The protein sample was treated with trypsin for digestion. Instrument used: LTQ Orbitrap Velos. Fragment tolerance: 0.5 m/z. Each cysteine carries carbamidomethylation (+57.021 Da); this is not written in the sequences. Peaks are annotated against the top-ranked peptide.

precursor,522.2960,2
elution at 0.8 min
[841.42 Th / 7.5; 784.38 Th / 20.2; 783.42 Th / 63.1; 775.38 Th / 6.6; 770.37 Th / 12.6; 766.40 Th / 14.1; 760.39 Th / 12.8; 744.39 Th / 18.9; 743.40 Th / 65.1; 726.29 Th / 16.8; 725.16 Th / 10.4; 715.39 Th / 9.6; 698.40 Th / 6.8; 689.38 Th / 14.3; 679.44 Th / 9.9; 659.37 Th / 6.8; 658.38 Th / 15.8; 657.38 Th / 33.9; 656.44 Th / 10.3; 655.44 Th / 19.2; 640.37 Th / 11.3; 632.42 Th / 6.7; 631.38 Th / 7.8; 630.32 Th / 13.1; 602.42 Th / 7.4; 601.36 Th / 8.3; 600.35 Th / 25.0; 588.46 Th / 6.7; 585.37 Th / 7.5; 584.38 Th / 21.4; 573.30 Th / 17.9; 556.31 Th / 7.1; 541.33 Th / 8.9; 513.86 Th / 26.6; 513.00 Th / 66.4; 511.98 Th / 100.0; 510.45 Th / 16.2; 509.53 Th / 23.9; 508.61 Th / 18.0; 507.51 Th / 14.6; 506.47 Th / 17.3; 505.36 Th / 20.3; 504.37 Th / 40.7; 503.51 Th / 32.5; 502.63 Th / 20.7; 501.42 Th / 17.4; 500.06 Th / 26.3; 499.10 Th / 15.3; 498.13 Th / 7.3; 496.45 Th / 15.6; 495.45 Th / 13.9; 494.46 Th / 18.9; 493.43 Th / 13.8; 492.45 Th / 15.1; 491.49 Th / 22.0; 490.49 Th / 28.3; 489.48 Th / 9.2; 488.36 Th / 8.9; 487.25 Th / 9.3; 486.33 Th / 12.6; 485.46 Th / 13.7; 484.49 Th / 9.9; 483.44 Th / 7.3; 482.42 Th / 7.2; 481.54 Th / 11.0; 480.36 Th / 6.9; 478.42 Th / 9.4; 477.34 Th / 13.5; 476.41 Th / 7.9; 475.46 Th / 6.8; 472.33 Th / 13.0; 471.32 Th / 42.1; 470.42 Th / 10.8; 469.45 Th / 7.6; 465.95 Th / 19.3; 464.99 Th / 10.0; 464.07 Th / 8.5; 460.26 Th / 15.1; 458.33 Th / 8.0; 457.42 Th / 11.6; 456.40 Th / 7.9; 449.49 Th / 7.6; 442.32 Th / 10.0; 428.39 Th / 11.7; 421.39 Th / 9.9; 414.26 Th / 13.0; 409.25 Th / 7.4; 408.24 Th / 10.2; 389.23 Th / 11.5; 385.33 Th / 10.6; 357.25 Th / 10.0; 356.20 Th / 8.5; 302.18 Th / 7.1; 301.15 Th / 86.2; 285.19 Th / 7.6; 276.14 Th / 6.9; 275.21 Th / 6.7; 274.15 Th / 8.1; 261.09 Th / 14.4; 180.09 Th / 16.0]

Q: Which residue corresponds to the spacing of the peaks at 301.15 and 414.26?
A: The difference is 113.11, which corresponds to leucine or isoleucine (L/I), residue mass 113.08.

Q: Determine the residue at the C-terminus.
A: That is lysine (K).

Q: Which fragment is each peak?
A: 261.09 -> b2, 301.15 -> y3, 389.23 -> b3, 414.26 -> y4, 460.26 -> b4, 471.32 -> y5, 472.33 -> y5 iso1, 556.31 -> b5-NH3, 573.30 -> b5, 584.38 -> y6, 585.37 -> y6 iso1, 630.32 -> b6, 655.44 -> y7, 656.44 -> y7 iso1, 743.40 -> b7, 744.39 -> b7 iso1, 766.40 -> y8-NH3, 783.42 -> y8, 784.38 -> y8 iso1

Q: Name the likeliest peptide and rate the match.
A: {"LM(ox)QALGLPGK": 0.99}

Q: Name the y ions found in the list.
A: y3, y4, y5, y6, y7 and y8.

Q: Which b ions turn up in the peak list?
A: b2, b3, b4, b5, b6 and b7.

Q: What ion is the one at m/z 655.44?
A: The ion y7 gives the peak at m/z 655.44; it corresponds to the last 7 residues (ALGLPGK), charge 1+.

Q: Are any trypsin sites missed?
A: There are none.